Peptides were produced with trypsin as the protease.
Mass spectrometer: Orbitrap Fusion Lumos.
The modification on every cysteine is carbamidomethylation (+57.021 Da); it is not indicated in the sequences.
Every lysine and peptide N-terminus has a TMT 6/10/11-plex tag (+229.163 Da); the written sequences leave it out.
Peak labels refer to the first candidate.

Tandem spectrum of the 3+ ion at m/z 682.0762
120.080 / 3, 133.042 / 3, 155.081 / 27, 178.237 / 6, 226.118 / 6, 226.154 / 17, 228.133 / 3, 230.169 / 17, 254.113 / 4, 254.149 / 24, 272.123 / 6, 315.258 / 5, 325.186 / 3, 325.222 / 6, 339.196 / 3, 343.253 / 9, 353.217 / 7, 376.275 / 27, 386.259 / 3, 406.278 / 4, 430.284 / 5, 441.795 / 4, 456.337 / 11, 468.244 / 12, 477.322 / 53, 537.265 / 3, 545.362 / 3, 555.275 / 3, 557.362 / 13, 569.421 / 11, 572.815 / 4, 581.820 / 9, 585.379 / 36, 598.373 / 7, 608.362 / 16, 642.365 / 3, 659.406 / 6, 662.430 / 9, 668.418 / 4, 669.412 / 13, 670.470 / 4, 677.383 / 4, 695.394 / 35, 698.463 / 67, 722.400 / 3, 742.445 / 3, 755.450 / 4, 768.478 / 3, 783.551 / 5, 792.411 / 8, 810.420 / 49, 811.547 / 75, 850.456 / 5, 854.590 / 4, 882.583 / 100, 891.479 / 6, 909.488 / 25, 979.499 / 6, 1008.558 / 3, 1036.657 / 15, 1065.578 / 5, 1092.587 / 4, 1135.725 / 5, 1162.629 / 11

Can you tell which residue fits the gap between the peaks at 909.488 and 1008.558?
Gap of 99.070 observed, consistent with residue mass 99.068 for valine (V).

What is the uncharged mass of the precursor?
Take the m/z, subtract 1.00728, multiply what remains by 3, and you get 2043.207 Da.

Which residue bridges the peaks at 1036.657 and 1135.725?
The step is 99.068; valine (V) has residue mass 99.068 and matches it.

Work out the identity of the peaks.
155.08 internal PG
226.12 internal APG
230.17 tag ion
254.15 internal PGV
315.26 a(1)+
325.19 internal APGV
339.20 y(4)-H2O++
343.25 b(1)+
353.22 internal PGVV
376.28 y(1)+
456.34 b(2)+
468.24 internal PGVVD
477.32 y(2)+
555.28 internal PGVVDS
572.82 y(9)-H2O++
581.82 y(9)++
585.38 b(3)+
608.36 y(3)+
670.47 a(4)+
677.38 y(4)-H2O+
695.39 y(4)+
698.46 b(4)+
783.55 a(5)+
792.41 y(5)-H2O+
810.42 y(5)+
811.55 b(5)+
854.59 a(6)+
882.58 b(6)+
891.48 y(6)-H2O+
909.49 y(6)+
1008.56 y(7)+
1036.66 b(8)+
1065.58 y(8)+
1135.73 b(9)+
1162.63 y(9)+

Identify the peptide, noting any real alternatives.
ILELLAPGVVDSMTK, high

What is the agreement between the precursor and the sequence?
The expected m/z is 682.0758, making the error +0.6 ppm.

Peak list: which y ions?
y1, y2, y3, y4, y5, y6, y7, y8 and y9.

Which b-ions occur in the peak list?
b1, b2, b3, b4, b5, b6, b8 and b9.